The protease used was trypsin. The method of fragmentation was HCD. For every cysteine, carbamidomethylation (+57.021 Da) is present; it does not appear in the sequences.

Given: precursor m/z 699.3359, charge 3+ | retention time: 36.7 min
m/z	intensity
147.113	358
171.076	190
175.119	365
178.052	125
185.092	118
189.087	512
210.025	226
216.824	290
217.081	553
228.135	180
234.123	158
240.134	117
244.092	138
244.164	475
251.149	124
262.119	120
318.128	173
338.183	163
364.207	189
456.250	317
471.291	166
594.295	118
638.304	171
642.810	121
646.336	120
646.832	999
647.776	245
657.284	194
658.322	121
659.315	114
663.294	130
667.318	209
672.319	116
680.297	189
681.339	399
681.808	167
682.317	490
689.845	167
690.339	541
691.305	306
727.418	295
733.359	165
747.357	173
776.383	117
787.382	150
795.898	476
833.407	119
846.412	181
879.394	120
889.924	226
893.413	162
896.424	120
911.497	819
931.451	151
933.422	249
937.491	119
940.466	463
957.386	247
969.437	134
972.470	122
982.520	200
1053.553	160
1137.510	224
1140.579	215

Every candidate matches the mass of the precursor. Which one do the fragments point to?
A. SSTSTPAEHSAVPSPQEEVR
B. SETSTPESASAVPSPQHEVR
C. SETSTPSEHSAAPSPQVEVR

Best fit: C
Count of matched b and y ions: 1 for A, 8 for B and 15 for C.

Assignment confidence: secure
Annotated peaks: 175.12: y1; 189.09: a2; 217.08: b2; 240.13: AAP internal; 318.13: b3; 364.21: y6++; 456.25: y8++; 727.42: y6; 747.36: y14++; 787.38: y15-NH3++; 795.90: y15++; 846.41: y16++; 889.92: y17++; 911.50: y8; 931.45: y18-H2O++; 940.47: y18++; 982.52: y9; 1053.55: y10; 1140.58: y11